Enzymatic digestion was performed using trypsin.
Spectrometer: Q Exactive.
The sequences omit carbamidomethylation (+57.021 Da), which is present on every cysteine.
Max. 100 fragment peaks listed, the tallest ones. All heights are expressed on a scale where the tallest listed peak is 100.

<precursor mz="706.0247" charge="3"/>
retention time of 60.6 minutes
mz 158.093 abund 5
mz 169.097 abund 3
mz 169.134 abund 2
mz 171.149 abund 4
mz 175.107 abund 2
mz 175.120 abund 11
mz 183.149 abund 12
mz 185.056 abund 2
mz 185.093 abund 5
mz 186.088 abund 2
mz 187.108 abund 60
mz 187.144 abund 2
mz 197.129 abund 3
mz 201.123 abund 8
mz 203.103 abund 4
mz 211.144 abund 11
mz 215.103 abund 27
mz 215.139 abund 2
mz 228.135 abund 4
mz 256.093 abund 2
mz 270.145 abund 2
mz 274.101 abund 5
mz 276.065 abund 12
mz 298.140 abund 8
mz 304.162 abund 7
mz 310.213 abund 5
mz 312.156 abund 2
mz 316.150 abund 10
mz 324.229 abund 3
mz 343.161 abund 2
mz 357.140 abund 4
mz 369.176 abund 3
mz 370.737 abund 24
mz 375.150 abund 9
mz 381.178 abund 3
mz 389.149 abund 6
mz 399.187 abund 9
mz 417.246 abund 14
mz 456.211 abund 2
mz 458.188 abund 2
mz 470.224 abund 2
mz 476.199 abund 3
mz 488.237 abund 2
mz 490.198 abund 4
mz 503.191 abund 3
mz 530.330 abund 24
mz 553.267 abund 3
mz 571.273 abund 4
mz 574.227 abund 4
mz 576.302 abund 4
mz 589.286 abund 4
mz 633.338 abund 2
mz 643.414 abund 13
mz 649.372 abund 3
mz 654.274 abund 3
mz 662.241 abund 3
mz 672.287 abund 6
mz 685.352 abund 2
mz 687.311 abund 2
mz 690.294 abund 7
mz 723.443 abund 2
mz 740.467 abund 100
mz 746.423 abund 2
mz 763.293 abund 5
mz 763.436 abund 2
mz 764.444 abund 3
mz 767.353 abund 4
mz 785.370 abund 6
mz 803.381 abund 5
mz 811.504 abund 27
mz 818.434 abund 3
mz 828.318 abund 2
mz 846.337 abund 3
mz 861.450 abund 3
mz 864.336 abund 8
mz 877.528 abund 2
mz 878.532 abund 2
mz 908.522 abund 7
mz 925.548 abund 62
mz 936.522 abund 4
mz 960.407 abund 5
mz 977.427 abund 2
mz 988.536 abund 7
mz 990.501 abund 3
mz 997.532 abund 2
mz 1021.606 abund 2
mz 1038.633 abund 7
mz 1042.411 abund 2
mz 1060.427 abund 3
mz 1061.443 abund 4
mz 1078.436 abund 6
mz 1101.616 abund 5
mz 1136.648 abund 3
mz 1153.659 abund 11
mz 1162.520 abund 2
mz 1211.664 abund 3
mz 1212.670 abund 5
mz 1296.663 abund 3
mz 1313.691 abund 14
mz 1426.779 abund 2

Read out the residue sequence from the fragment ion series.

Since the precursor at m/z 706.0247 has charge 3+, its neutral mass is 2115.052 Da.

We read the y series from the C-terminus, starting from water plus a proton (19.018):
y1 175.120: +156.102 = R
y2 304.162: +129.042 = E
y3 417.246: +113.084 = L/I
y4 530.330: +113.084 = L/I
y5 643.414: +113.084 = L/I
y6 740.467: +97.053 = P
y7 811.504: +71.037 = A
y8 925.548: +114.044 = N
y9 1038.633: +113.085 = L/I
y10 1153.659: +115.026 = D
y11 1313.691: +160.032 = C(+57.02)
y12 1426.779: +113.088 = L/I
Delta mass, final y ion to intact peptide (MH+): 689.28 = an open gap

b ladder as read from the N-terminus, with a proton (1.007) as the base:
b2 215.103: +214.096 = possibly D + V
b3 316.150: +101.047 = T
b(n) 690.294: +374.144 = an open gap
b(n) 803.381: +113.087 = L/I
b(n) 1078.436: +275.055 = possibly C(+57.02) + D

Partial sequence: (214.096 Da)T(374.144 Da)LCDLNAPLLLER. Each L may be isoleucine.

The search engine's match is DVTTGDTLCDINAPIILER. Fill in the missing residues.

214.096: DV, 214.095 by calculation
374.144: TGDT, 374.144 by calculation
The peptide's calculated mass is 2115.052 Da.

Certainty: 99%
Ions assigned: y1-NH3 158.093 | int AP 169.097 | int TT-CO 175.107 | y1 175.120 | int PI-CO 183.149 | int TT-H2O 185.093 | int NA 186.088 | a2 187.108 | int TL-CO 187.144 | int TL-H2O 197.129 | int VT 201.123 | int TT 203.103 | int PI 211.144 | b2 215.103 | int TL 215.139 | int TGD-H2O 256.093 | int TGD 274.101 | int CD 276.065 | b3-H2O 298.140 | y2 304.162 | b3 316.150 | int PII 324.229 | int DIN 343.161 | y6++ 370.737 | int TTGD 375.150 | int LCD 389.149 | b4-H2O 399.187 | y3 417.246 | b5-H2O 456.211 | int DTLC 490.198 | int CDIN 503.191 | y4 530.330 | y5 643.414 | b7-H2O 672.287 | b7 690.294 | y6-NH3 723.443 | y6 740.467 | b8-H2O 785.370 | b8 803.381 | y7 811.504 | y8-NH3 908.522 | y8 925.548 | y9-NH3 1021.606 | y9 1038.633 | b10-H2O 1060.427 | b10 1078.436 | y10 1153.659 | y11-NH3 1296.663 | y11 1313.691 | y12 1426.779
Further peaks fit a co-eluting peptide: LNELREELKEDLEVVMR [z=3] - b2 228.135 | y5 633.338 | y6 746.423 | y7 861.450 | y8 990.501 | b8 997.532